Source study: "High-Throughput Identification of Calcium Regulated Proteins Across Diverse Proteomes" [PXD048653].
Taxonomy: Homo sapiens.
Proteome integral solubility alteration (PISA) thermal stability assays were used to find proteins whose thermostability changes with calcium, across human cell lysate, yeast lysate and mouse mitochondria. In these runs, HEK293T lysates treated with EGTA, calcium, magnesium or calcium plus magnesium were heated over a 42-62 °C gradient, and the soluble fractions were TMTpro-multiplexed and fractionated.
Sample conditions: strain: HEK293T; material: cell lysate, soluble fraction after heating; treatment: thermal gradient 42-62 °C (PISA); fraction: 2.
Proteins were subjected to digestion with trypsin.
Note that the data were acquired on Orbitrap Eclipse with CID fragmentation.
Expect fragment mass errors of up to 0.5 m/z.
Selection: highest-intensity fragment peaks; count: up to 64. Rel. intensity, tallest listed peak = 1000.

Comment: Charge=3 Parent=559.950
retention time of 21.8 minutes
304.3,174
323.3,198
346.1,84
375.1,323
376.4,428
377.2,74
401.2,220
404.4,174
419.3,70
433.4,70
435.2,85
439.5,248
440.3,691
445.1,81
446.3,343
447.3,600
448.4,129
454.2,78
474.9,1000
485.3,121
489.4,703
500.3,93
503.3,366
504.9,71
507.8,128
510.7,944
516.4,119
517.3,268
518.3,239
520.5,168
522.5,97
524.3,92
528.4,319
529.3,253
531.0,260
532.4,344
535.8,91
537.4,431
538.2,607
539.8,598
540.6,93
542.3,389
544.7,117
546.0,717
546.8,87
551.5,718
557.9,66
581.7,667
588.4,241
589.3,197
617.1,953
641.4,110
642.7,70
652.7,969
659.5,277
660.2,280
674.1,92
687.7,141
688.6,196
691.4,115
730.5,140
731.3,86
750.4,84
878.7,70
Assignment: (+304.21)-EEAGGEAAAAAAAER - 90%
PTMs: a TMTpro tag on the N-terminus
Calculated mass: 1676.8290 Da
Share of listed intensity explained: 41%
Bond coverage: 9 of 14
Source protein: AT-rich interactive domain-containing protein 1A (ARID1A, O14497)
Residues: 33-47
Precursor neutral mass: 1676.828 Da
Peak identities:
mz,ion
304.3,y(2)
375.1,y(3)
401.2,y(9)²⁺
446.3,y(4)
474.9,b(7)²⁺
500.3,y(5)-NH3
510.7,b(8)²⁺
517.3,y(5)
546.0,b(9)²⁺
581.7,b(10)²⁺
588.4,y(6)
617.1,b(11)²⁺
652.7,b(12)²⁺
659.5,y(7)
691.4,b(4)
730.5,y(8) or b(5)-H2O